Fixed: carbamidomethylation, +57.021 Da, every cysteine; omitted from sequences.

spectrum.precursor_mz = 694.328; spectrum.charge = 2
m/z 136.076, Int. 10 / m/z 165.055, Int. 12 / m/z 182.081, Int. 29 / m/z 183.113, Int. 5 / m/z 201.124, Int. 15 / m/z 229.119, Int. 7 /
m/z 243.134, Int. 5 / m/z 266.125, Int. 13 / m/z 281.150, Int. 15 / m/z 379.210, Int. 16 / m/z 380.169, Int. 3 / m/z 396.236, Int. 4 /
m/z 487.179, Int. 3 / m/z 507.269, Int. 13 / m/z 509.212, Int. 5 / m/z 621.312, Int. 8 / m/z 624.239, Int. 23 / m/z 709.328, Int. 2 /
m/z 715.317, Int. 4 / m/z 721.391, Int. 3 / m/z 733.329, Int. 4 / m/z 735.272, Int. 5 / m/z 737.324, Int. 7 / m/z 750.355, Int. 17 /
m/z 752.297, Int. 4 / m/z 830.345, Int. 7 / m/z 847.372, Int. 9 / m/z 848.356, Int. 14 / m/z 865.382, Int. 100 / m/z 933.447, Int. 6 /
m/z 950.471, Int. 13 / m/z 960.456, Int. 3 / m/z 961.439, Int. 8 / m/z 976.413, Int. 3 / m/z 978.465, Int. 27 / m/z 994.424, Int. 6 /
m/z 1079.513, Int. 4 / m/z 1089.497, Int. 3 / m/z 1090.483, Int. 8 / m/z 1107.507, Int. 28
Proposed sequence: LQHQNEDIEVY
Est. probability: 95%
Calculated mass: 1386.6416 Da
Intensity explained: 81%
Bonds covered: 8 of 10
Protein match: Delta(12) fatty acid desaturase fat-2 (fat-2, G5EGA5)
Residues: 251-261
Protein's organism: Caenorhabditis elegans
Precursor neutral mass: 1386.641 Da
Assigned peaks:
y1: 182.081
y2: 281.150
b3: 379.210
b4: 507.269
b5: 621.312
b6: 750.355
b7: 865.382
b8: 978.465
b9: 1107.507
b6-NH3: 733.329
b7-H2O: 847.372
b7-NH3: 848.356
b8-H2O: 960.456
b8-NH3: 961.439
b9-H2O: 1089.497
b9-NH3: 1090.483
a8: 950.471
a9: 1079.513
int DI-CO: 201.124
int DI: 229.119
int IE: 243.134
int QH: 266.125
int HQN: 380.169
int QNED: 487.179
int HQNE: 509.212
Y immonium: 136.076

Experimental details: The sample derives from Caenorhabditis elegans. The sample: strain: syp-4::ha(ie29); gfp::cosa-1(meIs8); genotype: HA-tagged SYP-4, GFP-tagged COSA-1; material: meiotic nuclei from germline; time: young adult (48 hours after L1); medium: peptone-enriched nematode growth medium with E. coli OP50; treatment: bait: anti-HA antibody (SYP-4::HA); extract: anti-HA immunoprecipitation, in-gel digestion. Enzyme used for proteolysis: chymotrypsin.